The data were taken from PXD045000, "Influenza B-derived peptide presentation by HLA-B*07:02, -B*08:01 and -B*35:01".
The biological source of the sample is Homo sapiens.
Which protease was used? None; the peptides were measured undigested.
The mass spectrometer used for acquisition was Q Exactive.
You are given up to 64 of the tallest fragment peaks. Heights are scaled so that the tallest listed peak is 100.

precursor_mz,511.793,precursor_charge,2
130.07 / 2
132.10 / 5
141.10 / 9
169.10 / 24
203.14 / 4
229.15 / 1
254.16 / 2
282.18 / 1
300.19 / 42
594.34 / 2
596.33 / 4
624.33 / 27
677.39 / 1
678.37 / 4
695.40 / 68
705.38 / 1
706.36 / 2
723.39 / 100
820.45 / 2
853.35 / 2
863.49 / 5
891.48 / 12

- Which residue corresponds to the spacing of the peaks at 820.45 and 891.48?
  The peaks are 71.03 apart, matching alanine (A) with residue mass 71.04.

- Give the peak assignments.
  723.39: b6
695.40: a6
300.19: y3
624.33: b5
169.10: internal-PA
891.48: b8
141.10: internal-PA-CO
863.49: a8
132.10: y1
596.33: a5
203.14: y2
820.45: b7
706.36: b6-NH3
254.16: b2
705.38: b6-H2O
282.18: y3-H2O

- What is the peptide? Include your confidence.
  RPSPWVPAL - 99%

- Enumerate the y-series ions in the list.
  y1, y2 and y3.

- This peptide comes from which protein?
  Zinc finger protein with KRAB and SCAN domains 2 (ZKSCAN2, Q63HK3), residues 197 to 205.

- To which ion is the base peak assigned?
  m/z 723.39 corresponds to b6, i.e. the first 6 residues (RPSPWV), charge 1+.

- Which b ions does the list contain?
  b2, b5, b6, b7 and b8.